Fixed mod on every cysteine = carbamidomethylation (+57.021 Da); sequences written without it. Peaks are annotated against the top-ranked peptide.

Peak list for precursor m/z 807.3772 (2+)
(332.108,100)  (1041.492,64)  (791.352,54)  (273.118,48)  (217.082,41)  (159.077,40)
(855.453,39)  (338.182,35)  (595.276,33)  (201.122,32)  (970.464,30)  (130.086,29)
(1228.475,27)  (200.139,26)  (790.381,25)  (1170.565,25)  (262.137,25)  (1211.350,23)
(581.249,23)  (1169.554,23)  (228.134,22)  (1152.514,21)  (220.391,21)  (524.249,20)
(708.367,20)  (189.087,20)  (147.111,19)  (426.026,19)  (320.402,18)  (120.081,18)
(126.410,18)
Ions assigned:
338.182: y2 +YR
524.249: y4 +GE
595.276: y5 +A
708.367: y6 +I
970.464: y8 +DF
1041.492: y9 +A
1169.554: y10 +Q
217.082: b2 +SE
332.108: b3 +D
1152.514: y10-17
189.087: a2
120.081: imm. F
1170.565: y10 M+1
Likeliest peptide: SEDIQADFIAGEYR (high, 99%)
Mods: none; Elemental formula: C70H104N18O26; Calculated mass: 1612.7369 Da; Mass error: +1.8 ppm; Matched intensity: 47%; Backbone bonds with an ion: 9 of 13; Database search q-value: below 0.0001; Protein: Cof family protein (SP_0286, A0A0H2UNE6); Location: 98-111; Precursor neutral mass: 1612.740 Da; Order not fixed by the main ion series: S1-E2, D7-F8, G11-E12, Y13-R14

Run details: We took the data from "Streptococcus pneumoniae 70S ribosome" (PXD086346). Species sampled: Streptococcus pneumoniae TIGR4. Recorded for this sample: strain: TIGR4; material: purified 70S ribosome; extract: in-gel trypsin digest, three gel slices. The digestion used trypsin. Instrument: Q Exactive HF.